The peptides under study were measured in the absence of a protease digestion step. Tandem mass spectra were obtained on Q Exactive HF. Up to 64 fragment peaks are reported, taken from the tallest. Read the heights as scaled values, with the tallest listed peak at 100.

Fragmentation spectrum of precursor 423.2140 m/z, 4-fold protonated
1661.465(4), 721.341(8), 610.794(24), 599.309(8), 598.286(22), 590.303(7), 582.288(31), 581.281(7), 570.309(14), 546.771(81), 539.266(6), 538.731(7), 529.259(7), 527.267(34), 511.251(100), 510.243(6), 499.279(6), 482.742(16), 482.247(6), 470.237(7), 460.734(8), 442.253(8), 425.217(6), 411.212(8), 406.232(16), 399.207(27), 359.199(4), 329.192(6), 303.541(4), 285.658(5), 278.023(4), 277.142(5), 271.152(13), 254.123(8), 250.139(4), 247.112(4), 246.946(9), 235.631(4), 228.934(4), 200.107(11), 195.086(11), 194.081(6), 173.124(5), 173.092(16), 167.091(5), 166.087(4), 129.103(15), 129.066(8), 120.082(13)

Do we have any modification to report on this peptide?
No, there is none to report.

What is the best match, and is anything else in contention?
NRQAGAAGSRMNFRPG - 99%

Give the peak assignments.
120.082 → immonium F
129.066 → internal-AG
173.092 → y(2)+
200.107 → b(3)++
235.631 → b(4)++
254.123 → b(2)-NH3+
271.152 → b(2)+
329.192 → y(3)+
399.207 → b(3)+
482.742 → y(8)++
510.243 → b(5)-NH3+
511.251 → y(9)++
527.267 → b(5)+
546.771 → y(10)++
581.281 → b(6)-NH3+
582.288 → y(11)++
590.303 → y(5)+
610.794 → y(12)++
721.341 → y(6)+

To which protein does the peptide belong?
Inter-alpha-trypsin inhibitor heavy chain H4 (ITIH4, Q14624), residues 648 to 663.